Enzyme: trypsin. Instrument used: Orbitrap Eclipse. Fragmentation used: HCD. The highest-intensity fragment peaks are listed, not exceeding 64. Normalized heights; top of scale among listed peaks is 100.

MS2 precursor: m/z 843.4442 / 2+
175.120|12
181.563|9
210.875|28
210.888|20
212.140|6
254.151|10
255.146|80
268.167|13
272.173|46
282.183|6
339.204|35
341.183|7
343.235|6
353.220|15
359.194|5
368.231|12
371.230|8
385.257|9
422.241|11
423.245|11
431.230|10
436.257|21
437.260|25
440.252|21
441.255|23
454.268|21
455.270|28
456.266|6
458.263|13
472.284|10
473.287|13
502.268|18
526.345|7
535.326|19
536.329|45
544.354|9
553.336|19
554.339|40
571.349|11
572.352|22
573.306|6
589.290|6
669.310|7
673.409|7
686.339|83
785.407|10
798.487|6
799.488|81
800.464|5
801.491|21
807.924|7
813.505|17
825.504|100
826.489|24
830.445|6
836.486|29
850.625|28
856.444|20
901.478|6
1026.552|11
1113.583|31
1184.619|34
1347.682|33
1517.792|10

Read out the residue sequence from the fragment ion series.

Precursor (2+) at m/z 843.4442: neutral mass 1684.874 Da.

Series: y; read from: C-terminus; start: water plus a proton (19.018):
y1 175.120: +156.102 = R
y? 589.290: +414.170 = a gap, left open
y? 686.339: +97.049 = P
y? 785.407: +99.068 = V
y? 856.444: +71.037 = A
y? 1026.552: +170.108 = a mass that would fit A + V, or G + L/I
y? 1113.583: +87.031 = S
y? 1184.619: +71.036 = A
y? 1347.682: +163.063 = Y
y? 1517.792: +170.110 = a mass that would fit A + V, or G + L/I
Step from the final y ion to the whole peptide (MH+): 168.09 = a mass that would fit A + P

From the N-terminus, the b series, with one proton (1.007) as its origin:
b? 339.204: +338.197 = a gap, left open
b? 502.268: +163.064 = Y
b? 573.306: +71.038 = A
b? 830.445: +257.139 = a mass that would fit E + K, or R + T
b? 901.478: +71.033 = A

These singly charged ions give only part of the sequence: {168.09}{170.110}YAS{170.108}AVP{414.170}R.

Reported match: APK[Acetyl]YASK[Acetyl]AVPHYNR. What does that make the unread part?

AP accounts for the 168.09 gap (calc. 168.090).
K[Acetyl] accounts for the 170.110 gap (calc. 170.106).
K[Acetyl] accounts for the 170.108 gap (calc. 170.106).
HYN accounts for the 414.170 gap (calc. 414.165).
Total: 1684.869 Da calculated, 1684.874 Da from the precursor.

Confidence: very likely
Assigned peaks: 175.12 -> y1+; 268.17 -> internal-AVP; 339.20 -> b3+; 431.23 -> internal-PK[Acetyl]Y; 502.27 -> b4+; 573.31 -> b5+; 589.29 -> y4+; 669.31 -> y5-NH3+; 686.34 -> y5+; 785.41 -> y6+; 807.92 -> y13++; 830.45 -> b7+; 856.44 -> y7+; 901.48 -> b8+; 1026.55 -> y8+; 1113.58 -> y9+; 1184.62 -> y10+; 1347.68 -> y11+; 1517.79 -> y12+